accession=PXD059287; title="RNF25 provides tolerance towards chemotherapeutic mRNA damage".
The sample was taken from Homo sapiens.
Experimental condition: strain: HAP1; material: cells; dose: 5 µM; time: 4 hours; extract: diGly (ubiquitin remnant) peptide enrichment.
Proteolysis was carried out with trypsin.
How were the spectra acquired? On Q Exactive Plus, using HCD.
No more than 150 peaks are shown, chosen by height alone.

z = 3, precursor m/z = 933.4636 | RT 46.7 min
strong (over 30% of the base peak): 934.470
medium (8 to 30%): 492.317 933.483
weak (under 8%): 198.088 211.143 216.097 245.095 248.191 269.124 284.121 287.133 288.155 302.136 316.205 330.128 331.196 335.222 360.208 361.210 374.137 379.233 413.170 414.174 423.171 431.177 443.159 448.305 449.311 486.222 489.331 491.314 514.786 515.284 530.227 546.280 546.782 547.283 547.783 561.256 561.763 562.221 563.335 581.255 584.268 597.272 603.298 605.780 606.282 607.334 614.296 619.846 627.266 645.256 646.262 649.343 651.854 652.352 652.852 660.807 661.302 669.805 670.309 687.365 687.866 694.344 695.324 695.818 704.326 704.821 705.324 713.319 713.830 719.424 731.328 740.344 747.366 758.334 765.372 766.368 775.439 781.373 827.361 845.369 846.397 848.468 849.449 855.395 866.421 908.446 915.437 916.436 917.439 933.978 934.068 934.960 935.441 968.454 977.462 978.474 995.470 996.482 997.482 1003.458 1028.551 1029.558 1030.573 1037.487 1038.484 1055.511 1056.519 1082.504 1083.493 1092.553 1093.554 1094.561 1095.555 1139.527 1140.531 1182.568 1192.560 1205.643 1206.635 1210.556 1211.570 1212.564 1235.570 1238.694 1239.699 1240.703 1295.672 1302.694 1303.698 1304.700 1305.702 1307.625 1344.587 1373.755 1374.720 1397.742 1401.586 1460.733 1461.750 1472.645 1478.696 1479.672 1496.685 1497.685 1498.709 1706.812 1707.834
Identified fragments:
  248.19 y(2)
  335.22 y(3)
  448.31 y(4)
  563.34 y(5)
  719.42 y(7)
  360.21 y(7) 2+
  848.47 y(8)
  1092.55 y(10)
  546.78 y(10) 2+
  1205.64 y(11)
  1302.69 y(12)
  651.85 y(12) 2+
  1373.76 y(13)
  687.37 y(13) 2+
  1460.73 y(14)
  302.14 b(3)
  431.18 b(4)
  562.22 b(5)
  694.34 b(6)
  765.37 b(7)
  866.42 b(8)
  995.47 b(9)
  1082.50 b(10)
  1139.53 b(11)
  1210.56 b(12)
  605.78 b(12) 2+
  669.81 b(13) 2+
  713.32 b(14) 2+
  1496.69 b(15)
  1706.81 b(17)
  1028.55 y(10)-CH4SO
  1238.69 y(12)-CH4SO
  619.85 y(12)-CH4SO 2+
  284.12 b(3)-H2O
  413.17 b(4)-H2O
  747.37 b(7)-H2O
  977.46 b(9)-H2O
  561.26 b(11)-H2O 2+
  1192.56 b(12)-H2O
  597.27 b(12)-NH3 2+
  660.81 b(13)-H2O 2+
  661.30 b(13)-NH3 2+
  704.33 b(14)-H2O 2+
  1478.70 b(15)-H2O
  1479.67 b(15)-NH3
  740.34 b(15)-NH3 2+
  1182.57 a(12)
  198.09 internal QS-H2O
  211.14 internal PL
  216.10 internal QS
  245.10 internal PM(+15.99)
  269.12 internal AQS-H2O
  287.13 internal AQS
  330.13 internal AEE
  374.14 internal PM(+15.99)E
  379.23 internal APLP
  530.23 internal PM(+15.99)EGV
  645.26 internal PM(+15.99)EGVD
  449.31 y(4) M+1
  547.28 y(10) 2+ M+1
  547.78 y(10) 2+ M+2
  561.76 b(11)-H2O 2+ M+1
  606.28 b(12) 2+ M+1
  646.26 internal PM(+15.99)EGVD M+1
  652.35 y(12) 2+ M+1
  652.85 y(12) 2+ M+2
  670.31 b(13) 2+ M+1
  687.87 y(13) 2+ M+1
  704.82 b(14)-H2O 2+ M+1
  705.32 b(14)-H2O 2+ M+2
  978.47 b(9)-H2O M+1
  996.48 b(9) M+1
  997.48 b(9) M+2
  1029.56 y(10)-CH4SO M+1
  1093.55 y(10) M+1
  1094.56 y(10) M+2
  1095.56 y(10) M+3
  1140.53 b(11) M+1
  1239.70 y(12)-CH4SO M+1
  1240.70 y(12)-CH4SO M+2
  1303.70 y(12) M+1
  1304.70 y(12) M+2
  1305.70 y(12) M+3
  1497.69 b(15) M+1
Proposed peptide: TAEEMK(+4.03)ATESGAQSAPLPM(+15.99)EGVDISPK(+4.03)
ID confidence: 0.99
Could also be: -
Calculated monoisotopic mass: 2797.3601 Da
Matched intensity: 34%
Backbone bonds with an ion: 21 of 26
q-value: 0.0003
Protein: Peptidyl-prolyl cis-trans isomerase FKBP4 (FKBP4, Q02790)
Species: Homo sapiens